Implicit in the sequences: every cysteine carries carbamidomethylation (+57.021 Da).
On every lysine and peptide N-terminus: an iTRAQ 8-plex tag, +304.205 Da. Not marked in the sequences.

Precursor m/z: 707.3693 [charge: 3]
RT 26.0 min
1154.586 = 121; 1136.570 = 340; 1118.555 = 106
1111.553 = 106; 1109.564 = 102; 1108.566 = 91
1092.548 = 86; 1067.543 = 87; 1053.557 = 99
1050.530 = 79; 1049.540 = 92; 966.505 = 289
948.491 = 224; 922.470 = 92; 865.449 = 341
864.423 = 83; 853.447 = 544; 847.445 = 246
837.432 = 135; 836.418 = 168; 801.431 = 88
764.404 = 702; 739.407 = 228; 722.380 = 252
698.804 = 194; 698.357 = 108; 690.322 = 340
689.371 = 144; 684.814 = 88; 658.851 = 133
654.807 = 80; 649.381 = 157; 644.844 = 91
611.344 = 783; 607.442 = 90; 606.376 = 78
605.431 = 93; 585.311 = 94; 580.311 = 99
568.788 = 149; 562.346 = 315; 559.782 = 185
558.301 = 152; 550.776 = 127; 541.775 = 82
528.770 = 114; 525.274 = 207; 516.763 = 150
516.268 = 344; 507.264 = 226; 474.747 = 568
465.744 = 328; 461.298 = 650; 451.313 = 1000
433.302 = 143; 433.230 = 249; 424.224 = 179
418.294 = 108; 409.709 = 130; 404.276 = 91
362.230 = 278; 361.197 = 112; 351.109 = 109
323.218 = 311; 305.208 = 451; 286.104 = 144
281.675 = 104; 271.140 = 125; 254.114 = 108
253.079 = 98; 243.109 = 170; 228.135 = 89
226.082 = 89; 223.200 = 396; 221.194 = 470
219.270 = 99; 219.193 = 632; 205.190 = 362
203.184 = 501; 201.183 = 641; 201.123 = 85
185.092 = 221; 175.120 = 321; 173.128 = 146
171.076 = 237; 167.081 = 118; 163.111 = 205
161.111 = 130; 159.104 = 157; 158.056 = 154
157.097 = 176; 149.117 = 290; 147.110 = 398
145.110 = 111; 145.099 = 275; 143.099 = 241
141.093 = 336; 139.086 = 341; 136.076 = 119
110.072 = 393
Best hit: GVTSDTTTSLNQCK, 99%
Modifications: only the fixed ones
Precursor error: -8.5 ppm
Cleavages seen: 13 of 13
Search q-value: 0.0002
Neutral mass: 2119.086 Da
Stretches of unproven order: none
Assignments:
ion	m/z
whole tag	305.208
b1	362.230
a2	433.302
y1	451.313
b2	461.298
b3	562.346
y2	611.344
b4	649.381
y3-NH3	722.380
y3	739.407
b5	764.404
y4-NH3	836.418
b6-H2O	847.445
y4	853.447
b6	865.449
b7-H2O	948.491
b7	966.505
b8-H2O	1049.540
y6	1053.557
b8	1067.543
b9-H2O	1136.570
b9	1154.586

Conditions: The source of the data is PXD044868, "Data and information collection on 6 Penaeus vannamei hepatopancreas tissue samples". Origin (species): Penaeus vannamei. Conditions of this sample: material: hepatopancreas; treatment: white spot syndrome virus infection; time: 12 h post infection. The peptides result from digestion with trypsin. The instrument in this experiment was Q Exactive HF.